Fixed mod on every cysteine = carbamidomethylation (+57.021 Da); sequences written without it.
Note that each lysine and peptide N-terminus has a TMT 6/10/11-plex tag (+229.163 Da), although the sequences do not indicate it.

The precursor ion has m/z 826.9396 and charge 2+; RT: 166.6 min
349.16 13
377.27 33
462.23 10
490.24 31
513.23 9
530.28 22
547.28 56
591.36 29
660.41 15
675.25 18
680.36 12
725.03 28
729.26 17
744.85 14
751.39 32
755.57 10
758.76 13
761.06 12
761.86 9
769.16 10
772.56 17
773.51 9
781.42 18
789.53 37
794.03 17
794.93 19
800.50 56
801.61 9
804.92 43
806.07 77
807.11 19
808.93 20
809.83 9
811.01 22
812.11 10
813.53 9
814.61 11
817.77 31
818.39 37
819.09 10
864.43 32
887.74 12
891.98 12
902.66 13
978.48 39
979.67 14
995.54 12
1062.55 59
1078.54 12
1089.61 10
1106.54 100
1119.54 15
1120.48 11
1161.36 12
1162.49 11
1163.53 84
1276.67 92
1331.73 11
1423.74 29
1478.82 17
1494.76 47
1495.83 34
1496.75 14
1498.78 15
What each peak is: 349.16 a1; 377.27 b1; 462.23 a2; 490.24 b2; 530.28 y4-NH3; 547.28 y4; 591.36 b3; 675.25 y5; 751.39 b4; 789.53 y6; 818.39 parent-H2O++; 864.43 b5; 978.48 b6; 979.67 b6 iso1; 1062.55 y8; 1078.54 a7; 1089.61 b7-NH3; 1106.54 b7; 1163.53 y9; 1276.67 y10; 1331.73 b9; 1478.82 b10
Possible peptides:
  FLTCINQPQFR (prob. 99%)
Modified residues: only the fixed ones; Calculated mass: 1651.8707 Da; Error: -3.7 ppm; Matched intensity: 50%; Cleavages seen: 9 of 10; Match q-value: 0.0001; Termini: one end was not made by the enzyme; Residues the ladder does not order: P8-Q9

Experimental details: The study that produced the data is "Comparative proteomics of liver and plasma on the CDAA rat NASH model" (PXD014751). The sample under study is from Rattus norvegicus. Recorded for this sample: strain: Han Wistar (RjHan:WI); time: 12 weeks on diet; diet: CDAA and CSAA animals mixed in one TMT plex. The digest was prepared with trypsin. Instrument: Orbitrap Fusion Lumos (fragmentation by CID). Fragments were measured at unit resolution, so match them within 0.5 m/z.